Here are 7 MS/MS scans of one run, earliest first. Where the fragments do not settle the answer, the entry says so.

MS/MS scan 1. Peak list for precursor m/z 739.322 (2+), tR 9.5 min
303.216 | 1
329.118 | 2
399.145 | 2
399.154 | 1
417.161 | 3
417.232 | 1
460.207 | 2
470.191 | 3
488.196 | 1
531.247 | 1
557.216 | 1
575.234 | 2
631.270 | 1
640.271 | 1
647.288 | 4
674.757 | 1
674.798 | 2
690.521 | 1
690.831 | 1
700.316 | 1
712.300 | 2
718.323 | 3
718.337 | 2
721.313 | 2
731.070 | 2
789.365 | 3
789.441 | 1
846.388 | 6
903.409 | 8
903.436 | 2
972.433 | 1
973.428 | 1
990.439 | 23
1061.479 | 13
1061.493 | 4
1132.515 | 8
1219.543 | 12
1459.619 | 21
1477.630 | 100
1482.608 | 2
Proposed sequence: EESAASGGAAY[Phospho]TKR
Certainty: 0.99
Could also be: none
Matched peaks:
303.216 | 1 (y2)
329.118 | 2 (unassigned)
399.145 | 2 (unassigned)
399.154 | 1 (b4-H2O)
417.161 | 3 (b4)
417.232 | 1 (unassigned)
460.207 | 2 (a5)
470.191 | 3 (b5-H2O)
488.196 | 1 (b5)
531.247 | 1 (y10²⁺)
557.216 | 1 (b6-H2O)
575.234 | 2 (b6)
631.270 | 1 (unassigned)
640.271 | 1 (unassigned)
647.288 | 4 (y4)
674.757 | 1 (unassigned)
674.798 | 2 (y13²⁺)
690.521 | 1 (unassigned)
690.831 | 1 (unassigned)
700.316 | 1 (y5-H2O)
712.300 | 2 (unassigned)
718.323 | 3 (y5)
718.337 | 2 (unassigned)
721.313 | 2 (unassigned)
731.070 | 2 (unassigned)
789.365 | 3 (y6)
789.441 | 1 (unassigned)
846.388 | 6 (y7)
903.409 | 8 (y8)
903.436 | 2 (unassigned)
972.433 | 1 (y9-H2O)
973.428 | 1 (y9-H2O iso1)
990.439 | 23 (y9)
1061.479 | 13 (y10)
1061.493 | 4 (unassigned)
1132.515 | 8 (y11)
1219.543 | 12 (y12)
1459.619 | 21 (unassigned)
1477.630 | 100 (p)
1482.608 | 2 (unassigned)

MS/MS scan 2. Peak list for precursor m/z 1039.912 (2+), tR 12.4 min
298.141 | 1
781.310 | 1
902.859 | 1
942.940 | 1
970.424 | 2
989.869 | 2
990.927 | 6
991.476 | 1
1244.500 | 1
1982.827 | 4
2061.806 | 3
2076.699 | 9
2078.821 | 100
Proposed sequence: S[Phospho]QIRSRT[Phospho]PSASNDDQQE
Certainty: 0.10
Could also be: SQIRS[Phospho]RT[Phospho]PSASNDDQQE [0.10]; SQIRSRT[Phospho]PS[Phospho]ASNDDQQE [0.10]; SQIRSRT[Phospho]PSAS[Phospho]NDDQQE [0.05]; something else [0.65]
The fragments leave the site open.
Matched peaks (top candidate):
298.141 | 1 (unassigned)
781.310 | 1 (unassigned)
902.859 | 1 (unassigned)
942.940 | 1 (unassigned)
970.424 | 2 (unassigned)
989.869 | 2 (unassigned)
990.927 | 6 (p-H3PO4²⁺)
991.476 | 1 (unassigned)
1244.500 | 1 (b10)
1982.827 | 4 (unassigned)
2061.806 | 3 (unassigned)
2076.699 | 9 (unassigned)
2078.821 | 100 (p)

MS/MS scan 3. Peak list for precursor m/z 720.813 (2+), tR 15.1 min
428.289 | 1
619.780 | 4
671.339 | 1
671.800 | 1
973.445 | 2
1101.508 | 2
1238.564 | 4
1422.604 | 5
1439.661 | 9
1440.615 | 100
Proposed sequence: SDHGAY[Phospho]SQSPAIK
Certainty: 0.55
Could also be: SDHGAYSQS[Phospho]PAIK [0.25]; SDHGAYS[Phospho]QSPAIK [0.10]
The fragments leave the site open.
Matched peaks (top candidate):
428.289 | 1 (y4)
619.780 | 4 (y11²⁺)
671.339 | 1 (unassigned)
671.800 | 1 (unassigned)
973.445 | 2 (y8)
1101.508 | 2 (y10)
1238.564 | 4 (y11)
1422.604 | 5 (unassigned)
1439.661 | 9 (unassigned)
1440.615 | 100 (p)

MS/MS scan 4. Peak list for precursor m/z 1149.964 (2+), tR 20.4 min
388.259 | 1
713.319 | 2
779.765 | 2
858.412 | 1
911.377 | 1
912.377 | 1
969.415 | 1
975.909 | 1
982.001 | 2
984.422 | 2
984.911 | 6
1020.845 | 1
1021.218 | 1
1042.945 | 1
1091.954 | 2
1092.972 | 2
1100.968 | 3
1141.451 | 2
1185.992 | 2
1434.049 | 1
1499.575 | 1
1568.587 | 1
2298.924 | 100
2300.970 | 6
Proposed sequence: SEDPPGQEAGSEEEGSS[Phospho]ASGLAK
Certainty: 0.30
Could also be: SEDPPGQEAGSEEEGSSAS[Phospho]GLAK [0.20]; SEDPPGQEAGSEEEGS[Phospho]SASGLAK [0.05]; something else [0.45]
The fragments leave the site open.
Matched peaks (top candidate):
388.259 | 1 (y4)
713.319 | 2 (y7)
779.765 | 2 (unassigned)
858.412 | 1 (unassigned)
911.377 | 1 (b9)
912.377 | 1 (b9 iso1)
969.415 | 1 (unassigned)
975.909 | 1 (y20-NH3²⁺)
982.001 | 2 (unassigned)
984.422 | 2 (y20²⁺)
984.911 | 6 (unassigned)
1020.845 | 1 (unassigned)
1021.218 | 1 (unassigned)
1042.945 | 1 (unassigned)
1091.954 | 2 (unassigned)
1092.972 | 2 (unassigned)
1100.968 | 3 (p-H3PO4²⁺)
1141.451 | 2 (p-NH3²⁺)
1185.992 | 2 (unassigned)
1434.049 | 1 (unassigned)
1499.575 | 1 (b15)
1568.587 | 1 (b16-H2O)
2298.924 | 100 (p)
2300.970 | 6 (unassigned)

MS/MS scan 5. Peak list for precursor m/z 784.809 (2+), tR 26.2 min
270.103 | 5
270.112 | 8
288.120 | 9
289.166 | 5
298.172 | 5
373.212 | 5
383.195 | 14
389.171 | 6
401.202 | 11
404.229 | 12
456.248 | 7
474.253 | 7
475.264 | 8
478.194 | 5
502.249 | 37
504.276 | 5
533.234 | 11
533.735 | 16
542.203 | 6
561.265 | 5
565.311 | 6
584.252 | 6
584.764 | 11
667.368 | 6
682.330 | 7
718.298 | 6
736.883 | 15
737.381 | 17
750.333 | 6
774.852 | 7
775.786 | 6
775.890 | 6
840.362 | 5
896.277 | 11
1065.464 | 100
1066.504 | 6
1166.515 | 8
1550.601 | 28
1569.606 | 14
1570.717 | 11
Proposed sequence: QLEDDC[Carbamidomethyl]Y[Phospho]YINR
Certainty: 0.85
Could also be: something else [0.15]
Matched peaks:
270.103 | 5 (unassigned)
270.112 | 8 (unassigned)
288.120 | 9 (unassigned)
289.166 | 5 (y2)
298.172 | 5 (unassigned)
373.212 | 5 (unassigned)
383.195 | 14 (unassigned)
389.171 | 6 (unassigned)
401.202 | 11 (unassigned)
404.229 | 12 (unassigned)
456.248 | 7 (unassigned)
474.253 | 7 (unassigned)
475.264 | 8 (unassigned)
478.194 | 5 (unassigned)
502.249 | 37 (unassigned)
504.276 | 5 (unassigned)
533.234 | 11 (unassigned)
533.735 | 16 (unassigned)
542.203 | 6 (y7²⁺)
561.265 | 5 (unassigned)
565.311 | 6 (y4)
584.252 | 6 (unassigned)
584.764 | 11 (unassigned)
667.368 | 6 (unassigned)
682.330 | 7 (unassigned)
718.298 | 6 (unassigned)
736.883 | 15 (unassigned)
737.381 | 17 (unassigned)
750.333 | 6 (unassigned)
774.852 | 7 (unassigned)
775.786 | 6 (unassigned)
775.890 | 6 (unassigned)
840.362 | 5 (unassigned)
896.277 | 11 (unassigned)
1065.464 | 100 (unassigned)
1066.504 | 6 (unassigned)
1166.515 | 8 (unassigned)
1550.601 | 28 (unassigned)
1569.606 | 14 (unassigned)
1570.717 | 11 (unassigned)

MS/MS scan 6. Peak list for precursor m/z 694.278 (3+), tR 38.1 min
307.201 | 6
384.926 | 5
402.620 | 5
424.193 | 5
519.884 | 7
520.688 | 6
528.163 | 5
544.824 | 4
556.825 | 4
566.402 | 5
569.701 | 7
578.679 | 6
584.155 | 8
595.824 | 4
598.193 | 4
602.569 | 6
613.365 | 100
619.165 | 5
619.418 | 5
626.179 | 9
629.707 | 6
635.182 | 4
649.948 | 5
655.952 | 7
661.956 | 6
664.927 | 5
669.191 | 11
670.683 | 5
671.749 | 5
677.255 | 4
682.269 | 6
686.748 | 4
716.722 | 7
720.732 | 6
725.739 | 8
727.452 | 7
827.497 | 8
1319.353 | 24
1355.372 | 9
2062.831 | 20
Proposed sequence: S[Phospho]QSSHSY[Phospho]DDSTLPLIDR
Certainty: 0.20
Could also be: S[Phospho]QSSHS[Phospho]YDDSTLPLIDR [0.10]; SQS[Phospho]SHSY[Phospho]DDSTLPLIDR [0.10]; SQSS[Phospho]HSY[Phospho]DDSTLPLIDR [0.10]; something else [0.50]
The fragments leave the site open.
Matched peaks (top candidate):
307.201 | 6 (unassigned)
384.926 | 5 (unassigned)
402.620 | 5 (unassigned)
424.193 | 5 (unassigned)
519.884 | 7 (unassigned)
520.688 | 6 (unassigned)
528.163 | 5 (unassigned)
544.824 | 4 (unassigned)
556.825 | 4 (unassigned)
566.402 | 5 (unassigned)
569.701 | 7 (unassigned)
578.679 | 6 (b10-H3PO4²⁺)
584.155 | 8 (b9²⁺)
595.824 | 4 (unassigned)
598.193 | 4 (unassigned)
602.569 | 6 (unassigned)
613.365 | 100 (y5)
619.165 | 5 (b10-NH3²⁺)
619.418 | 5 (unassigned)
626.179 | 9 (unassigned)
629.707 | 6 (unassigned)
635.182 | 4 (unassigned)
649.948 | 5 (unassigned)
655.952 | 7 (unassigned)
661.956 | 6 (unassigned)
664.927 | 5 (unassigned)
669.191 | 11 (b11-H2O²⁺)
670.683 | 5 (unassigned)
671.749 | 5 (unassigned)
677.255 | 4 (unassigned)
682.269 | 6 (unassigned)
686.748 | 4 (unassigned)
716.722 | 7 (unassigned)
720.732 | 6 (unassigned)
725.739 | 8 (b12-H2O²⁺)
727.452 | 7 (unassigned)
827.497 | 8 (y7)
1319.353 | 24 (unassigned)
1355.372 | 9 (b11)
2062.831 | 20 (unassigned)

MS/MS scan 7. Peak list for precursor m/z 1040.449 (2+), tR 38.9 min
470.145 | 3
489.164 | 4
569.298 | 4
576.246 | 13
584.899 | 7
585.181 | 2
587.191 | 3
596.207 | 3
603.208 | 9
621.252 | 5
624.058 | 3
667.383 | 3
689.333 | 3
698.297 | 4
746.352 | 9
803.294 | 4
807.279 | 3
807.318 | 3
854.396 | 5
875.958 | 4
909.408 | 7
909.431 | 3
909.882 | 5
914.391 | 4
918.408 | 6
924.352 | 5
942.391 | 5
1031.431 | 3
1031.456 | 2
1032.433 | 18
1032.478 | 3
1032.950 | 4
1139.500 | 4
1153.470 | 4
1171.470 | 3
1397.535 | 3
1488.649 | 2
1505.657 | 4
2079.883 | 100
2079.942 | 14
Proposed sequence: DEENNPLETEYGLSVY[Phospho]K
Certainty: 0.80
Could also be: DEENNPLETEYGLS[Phospho]VYK [0.10]
The fragments leave the site open.
Matched peaks (top candidate):
470.145 | 3 (b4-H2O)
489.164 | 4 (unassigned)
569.298 | 4 (unassigned)
576.246 | 13 (y4)
584.899 | 7 (unassigned)
585.181 | 2 (b5-NH3)
587.191 | 3 (unassigned)
596.207 | 3 (unassigned)
603.208 | 9 (unassigned)
621.252 | 5 (unassigned)
624.058 | 3 (unassigned)
667.383 | 3 (unassigned)
689.333 | 3 (y5)
698.297 | 4 (unassigned)
746.352 | 9 (y6)
803.294 | 4 (unassigned)
807.279 | 3 (unassigned)
807.318 | 3 (unassigned)
854.396 | 5 (unassigned)
875.958 | 4 (unassigned)
909.408 | 7 (y7)
909.431 | 3 (unassigned)
909.882 | 5 (y15-NH3²⁺)
914.391 | 4 (unassigned)
918.408 | 6 (y15²⁺)
924.352 | 5 (b8-NH3)
942.391 | 5 (unassigned)
1031.431 | 3 (p-H2O²⁺)
1031.456 | 2 (unassigned)
1032.433 | 18 (unassigned)
1032.478 | 3 (unassigned)
1032.950 | 4 (unassigned)
1139.500 | 4 (y9)
1153.470 | 4 (b10-H2O)
1171.470 | 3 (b10)
1397.535 | 3 (unassigned)
1488.649 | 2 (unassigned)
1505.657 | 4 (unassigned)
2079.883 | 100 (p)
2079.942 | 14 (unassigned)

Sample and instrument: The sample under study is from Homo sapiens. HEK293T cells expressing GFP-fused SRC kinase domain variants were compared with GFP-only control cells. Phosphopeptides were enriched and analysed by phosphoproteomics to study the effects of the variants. Sample details: strain: HEK293T; material: cell lysate; extract: TiO2 phosphopeptide enrichment. Digestion enzyme: trypsin.